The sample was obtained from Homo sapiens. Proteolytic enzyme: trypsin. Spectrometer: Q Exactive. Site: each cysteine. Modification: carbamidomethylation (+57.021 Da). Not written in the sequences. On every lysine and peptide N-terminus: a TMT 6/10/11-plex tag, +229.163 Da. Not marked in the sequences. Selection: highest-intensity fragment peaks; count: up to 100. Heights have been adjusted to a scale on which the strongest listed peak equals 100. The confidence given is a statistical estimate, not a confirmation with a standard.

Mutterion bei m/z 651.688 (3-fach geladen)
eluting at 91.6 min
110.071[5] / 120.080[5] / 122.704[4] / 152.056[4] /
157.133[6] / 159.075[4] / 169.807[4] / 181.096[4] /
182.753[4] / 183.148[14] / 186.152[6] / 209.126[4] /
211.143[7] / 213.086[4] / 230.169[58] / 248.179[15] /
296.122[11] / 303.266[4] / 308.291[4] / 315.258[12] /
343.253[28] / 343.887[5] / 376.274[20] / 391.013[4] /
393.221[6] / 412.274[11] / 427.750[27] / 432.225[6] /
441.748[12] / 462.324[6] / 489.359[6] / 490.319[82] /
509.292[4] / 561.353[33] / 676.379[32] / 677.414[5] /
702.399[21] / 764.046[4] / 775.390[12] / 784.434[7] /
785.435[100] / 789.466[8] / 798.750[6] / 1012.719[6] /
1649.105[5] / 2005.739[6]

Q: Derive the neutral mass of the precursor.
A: First m/z − 1.00728, then × 3: 1952.042 Da.

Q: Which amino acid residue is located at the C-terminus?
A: It is lysine (K).

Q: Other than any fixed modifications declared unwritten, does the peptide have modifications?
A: Yes. On the peptide: phosphorylation on T5.

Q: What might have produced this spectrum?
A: LFPDT(ph)PLALDANK [near certain]

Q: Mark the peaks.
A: [(120.080, "F immonium"), (183.148, "int. PL-CO"), (211.143, "int. PL"), (213.086, "int. PD"), (230.169, "cleaved tag"), (315.258, "a1"), (343.253, "b1"), (376.274, "y1"), (462.324, "a2"), (490.319, "b2"), (561.353, "y3"), (676.379, "y4"), (702.399, "b4"), (785.435, "b5-H3PO4"), (789.466, "y5")]

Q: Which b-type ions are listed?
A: b1, b2 and b4.

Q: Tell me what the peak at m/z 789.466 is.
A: You are looking at y5 at m/z 789.466, which corresponds to the last 5 residues (LDANK), charge 1+.

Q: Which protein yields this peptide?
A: Interleukin enhancer-binding factor 3 (ILF3, Q12906), residues 588 to 600.

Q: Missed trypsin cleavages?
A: No.